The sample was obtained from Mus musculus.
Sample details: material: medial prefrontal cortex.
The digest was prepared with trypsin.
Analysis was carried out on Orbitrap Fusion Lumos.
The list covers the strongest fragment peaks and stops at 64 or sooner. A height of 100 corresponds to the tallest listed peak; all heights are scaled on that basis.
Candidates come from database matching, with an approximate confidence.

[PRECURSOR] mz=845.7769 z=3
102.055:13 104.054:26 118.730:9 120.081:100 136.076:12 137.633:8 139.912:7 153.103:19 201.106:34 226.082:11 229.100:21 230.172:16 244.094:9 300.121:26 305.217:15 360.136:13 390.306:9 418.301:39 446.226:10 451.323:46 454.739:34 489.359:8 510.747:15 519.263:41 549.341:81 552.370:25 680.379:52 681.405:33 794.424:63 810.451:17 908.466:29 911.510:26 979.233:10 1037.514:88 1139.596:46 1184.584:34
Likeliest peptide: [TMTpro]-LMMNNEFIVPMTEETK[TMTpro] (almost certain, 99%)
Share of listed intensity explained: 79% | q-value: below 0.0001 | Protein match: Ryanodine receptor 2 (Ryr2, E9Q401) | Protein positions: 1720-1735 | Taxon: Mus musculus | Stretches of unproven order: I8-V9, P10-M11
Peak assignments: imm(E) (102.06) | imm(M) (104.05) | imm(F) (120.08) | int. PM-CO (201.11) | int. NE-H2O (226.08) | int. PM (229.10) | int. NE (244.09) | whole tag (305.22) | int. MNN (360.14) | a1 (390.31) | b1 (418.30) | y1 (451.32) | b2 (549.34) | y2 (552.37) | b3 (680.38) | y3 (681.41) | b4 (794.42) | y4 (810.45) | b5 (908.47) | y5 (911.51) | b6 (1037.51) | y7 (1139.60) | b7 (1184.58)